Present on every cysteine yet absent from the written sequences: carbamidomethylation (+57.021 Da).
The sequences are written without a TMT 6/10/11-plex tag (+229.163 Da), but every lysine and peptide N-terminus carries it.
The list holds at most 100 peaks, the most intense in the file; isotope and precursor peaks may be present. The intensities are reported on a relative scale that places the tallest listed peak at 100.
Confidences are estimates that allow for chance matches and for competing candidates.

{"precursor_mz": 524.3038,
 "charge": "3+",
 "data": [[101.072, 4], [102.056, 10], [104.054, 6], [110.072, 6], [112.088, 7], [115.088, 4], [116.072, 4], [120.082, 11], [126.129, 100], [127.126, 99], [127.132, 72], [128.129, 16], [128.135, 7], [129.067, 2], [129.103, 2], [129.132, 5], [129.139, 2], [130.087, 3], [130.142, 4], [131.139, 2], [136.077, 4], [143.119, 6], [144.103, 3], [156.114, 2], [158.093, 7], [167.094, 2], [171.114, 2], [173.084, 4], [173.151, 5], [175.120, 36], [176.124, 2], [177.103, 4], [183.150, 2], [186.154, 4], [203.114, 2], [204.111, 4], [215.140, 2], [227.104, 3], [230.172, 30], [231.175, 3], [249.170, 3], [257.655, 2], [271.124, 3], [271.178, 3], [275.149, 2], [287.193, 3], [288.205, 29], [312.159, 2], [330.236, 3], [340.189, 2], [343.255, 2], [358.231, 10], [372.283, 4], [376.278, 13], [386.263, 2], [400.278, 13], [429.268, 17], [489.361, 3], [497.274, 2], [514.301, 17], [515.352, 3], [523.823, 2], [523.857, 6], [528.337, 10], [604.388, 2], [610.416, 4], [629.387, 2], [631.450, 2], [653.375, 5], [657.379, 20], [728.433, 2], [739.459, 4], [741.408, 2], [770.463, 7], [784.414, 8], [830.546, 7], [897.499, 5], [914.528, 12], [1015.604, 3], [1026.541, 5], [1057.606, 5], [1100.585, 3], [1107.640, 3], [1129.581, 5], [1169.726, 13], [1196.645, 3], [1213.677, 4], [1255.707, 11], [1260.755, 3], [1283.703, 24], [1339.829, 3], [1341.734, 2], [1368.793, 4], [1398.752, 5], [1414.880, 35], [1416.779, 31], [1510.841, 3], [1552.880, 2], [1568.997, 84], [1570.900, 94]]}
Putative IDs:
1. QAVELMRPELR	confident
PTMs: only the fixed ones
Molecular formula: C65[13C]4H120N19[15N]O19S
Precursor mass error: +2.0 ppm
Intensity explained: 66%
Bond coverage: 8 of 10
Taxon: Cupriavidus necator
Residues the ladder does not order: M6-R7, P8-E9
Fragment annotation: tag reporter (126.129) | tag reporter (127.126) | p (1570.900) | tag reporter (127.132) | y1 (175.120) | cleaved tag (230.172) | y2 (288.205) | b9 (1283.703) | b4 (657.379) | y4 (514.301) | b2 (429.268) | tag reporter (128.129) | y7 (914.528) | a9 (1255.707) | b3 (528.337) | E immonium (102.056) | b1 (358.231) | y6-NH3 (784.414) | tag reporter (128.135) | R-NH3 immonium (112.088) | b5 (770.463) | y1-NH3 (158.093) | M immonium (104.054) | y5-NH3 (653.375) | y8-NH3 (1026.541) | tag reporter (129.132) | b7 (1057.606) | y7-NH3 (897.499) | y10 (1213.677) | tag reporter (130.142) | Q immonium (101.072) | y2-NH3 (271.178) | cleaved tag isotope (231.175) | a1 (330.236) | y10-NH3 (1196.645) | y4-NH3 (497.274) | tag reporter (131.139) | y4^2+ (257.655) | internal PEL (340.189) | tag reporter (129.139) | y1 isotope (176.124) | a4 (629.387)

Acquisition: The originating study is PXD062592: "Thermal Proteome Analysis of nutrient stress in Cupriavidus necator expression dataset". The sample originates from Cupriavidus necator H16. Sample conditions: strain: H16; material: cells. The protease here was trypsin. Instrument | Q Exactive. Peaks come from MaxQuant's processed lists, in which most multiply charged fragments are given as 1+.